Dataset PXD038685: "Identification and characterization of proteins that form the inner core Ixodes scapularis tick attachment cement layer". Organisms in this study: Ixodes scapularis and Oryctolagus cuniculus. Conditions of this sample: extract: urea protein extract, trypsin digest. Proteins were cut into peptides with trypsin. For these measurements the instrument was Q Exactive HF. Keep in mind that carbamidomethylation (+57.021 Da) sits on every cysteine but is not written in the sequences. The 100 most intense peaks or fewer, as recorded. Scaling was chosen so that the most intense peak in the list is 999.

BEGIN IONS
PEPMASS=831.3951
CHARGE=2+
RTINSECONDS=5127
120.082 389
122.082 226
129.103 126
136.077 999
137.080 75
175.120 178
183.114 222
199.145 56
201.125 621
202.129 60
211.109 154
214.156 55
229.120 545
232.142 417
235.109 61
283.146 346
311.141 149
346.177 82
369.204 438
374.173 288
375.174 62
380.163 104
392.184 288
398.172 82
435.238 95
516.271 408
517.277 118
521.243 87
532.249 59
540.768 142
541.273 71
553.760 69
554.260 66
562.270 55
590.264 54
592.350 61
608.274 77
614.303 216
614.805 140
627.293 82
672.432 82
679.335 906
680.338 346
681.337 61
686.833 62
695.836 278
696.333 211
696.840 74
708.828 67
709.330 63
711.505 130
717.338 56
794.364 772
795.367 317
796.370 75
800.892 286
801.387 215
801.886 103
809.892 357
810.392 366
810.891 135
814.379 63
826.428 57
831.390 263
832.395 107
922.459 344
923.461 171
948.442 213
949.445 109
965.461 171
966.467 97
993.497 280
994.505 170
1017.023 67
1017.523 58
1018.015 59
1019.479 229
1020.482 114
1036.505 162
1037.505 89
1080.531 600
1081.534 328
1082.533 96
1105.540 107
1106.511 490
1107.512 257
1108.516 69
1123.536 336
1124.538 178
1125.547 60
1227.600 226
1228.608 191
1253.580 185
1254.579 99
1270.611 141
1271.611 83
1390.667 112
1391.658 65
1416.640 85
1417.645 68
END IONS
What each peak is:
m/z 175.120: y1
m/z 232.142: y2
m/z 369.204: y3
m/z 516.271: y4
m/z 679.335: y5
m/z 794.364: y6
m/z 965.461: y7
m/z 1036.505: y8
m/z 1123.536: y9
m/z 562.270: y9^2
m/z 1270.611: y10
m/z 717.338: y11^2
m/z 229.120: b2
m/z 392.184: b3
m/z 948.442: y7-NH3
m/z 1019.479: y8-NH3
m/z 1106.511: y9-NH3
m/z 553.760: y9-NH3^2
m/z 1253.580: y10-NH3
m/z 627.293: y10-NH3^2
m/z 1416.640: y11-NH3
m/z 708.828: y11-NH3^2
m/z 211.109: b2-H2O
m/z 374.173: b3-H2O
m/z 521.243: b4-H2O
m/z 608.274: b5-H2O
m/z 201.125: a2
m/z 831.390: prec^2
m/z 235.109: int FS
m/z 283.146: int YF-CO
m/z 311.141: int YF
m/z 380.163: int YFS-H2O
m/z 398.172: int YFS
m/z 120.082: imm(F)
m/z 136.077: imm(Y)
m/z 137.080: imm(Y) isotope
m/z 202.129: a2 isotope
m/z 375.174: b3-H2O isotope
m/z 517.277: y4 isotope
m/z 554.260: y9-NH3^2 isotope
m/z 680.338: y5 isotope
m/z 681.337: y5 2nd isotope
m/z 709.330: y11-NH3^2 isotope
m/z 795.367: y6 isotope
m/z 796.370: y6 2nd isotope
m/z 949.445: y7-NH3 isotope
m/z 966.467: y7 isotope
m/z 1020.482: y8-NH3 isotope
m/z 1037.505: y8 isotope
m/z 1107.512: y9-NH3 isotope
m/z 1108.516: y9-NH3 2nd isotope
m/z 1124.538: y9 isotope
m/z 1125.547: y9 2nd isotope
m/z 1254.579: y10-NH3 isotope
m/z 1271.611: y10 isotope
m/z 1417.645: y11-NH3 isotope
Candidate peptides:
1) EVYFSAK[+43.0058]DYFHGR	fairly high, 90%
Modifications: carbamylation on K7 | Theoretical neutral mass: 1660.7634 Da | Precursor error: +7.4 ppm | Intensity explained: 64% | Backbone bonds with an ion: 11 of 12 | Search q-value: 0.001 | Protein match: Heme lipoprotein, putative (IscW_ISCW021710, B7Q407) | Protein positions: 691-703 | Neutral mass: 1660.776 Da